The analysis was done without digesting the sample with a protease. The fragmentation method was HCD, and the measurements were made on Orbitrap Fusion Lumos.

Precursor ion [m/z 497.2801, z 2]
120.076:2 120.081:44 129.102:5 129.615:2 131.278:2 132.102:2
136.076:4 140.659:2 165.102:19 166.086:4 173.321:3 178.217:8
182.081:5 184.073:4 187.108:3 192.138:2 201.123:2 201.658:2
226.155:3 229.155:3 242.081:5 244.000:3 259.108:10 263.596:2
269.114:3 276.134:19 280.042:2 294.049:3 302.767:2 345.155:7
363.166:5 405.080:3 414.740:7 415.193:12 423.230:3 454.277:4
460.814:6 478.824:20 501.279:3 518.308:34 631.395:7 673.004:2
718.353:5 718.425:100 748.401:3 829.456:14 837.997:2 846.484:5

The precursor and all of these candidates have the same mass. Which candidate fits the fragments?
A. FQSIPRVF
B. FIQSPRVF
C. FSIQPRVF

Answer A: FQSIPRVF. A count of matched b and y ions gives 8 for A, 4 for B and 4 for C.

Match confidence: very strong, 99%
Labelled peaks: 120.081: imm F; 166.086: y1; 201.123: internal SI; 259.108: b2-NH3; 276.134: b2; 345.155: b3-H2O; 363.166: b3; 414.740: b7²⁺; 454.277: internal SIPR; 501.279: y4-NH3; 518.308: y4; 631.395: y5; 718.425: y6; 829.456: y7-NH3; 846.484: y7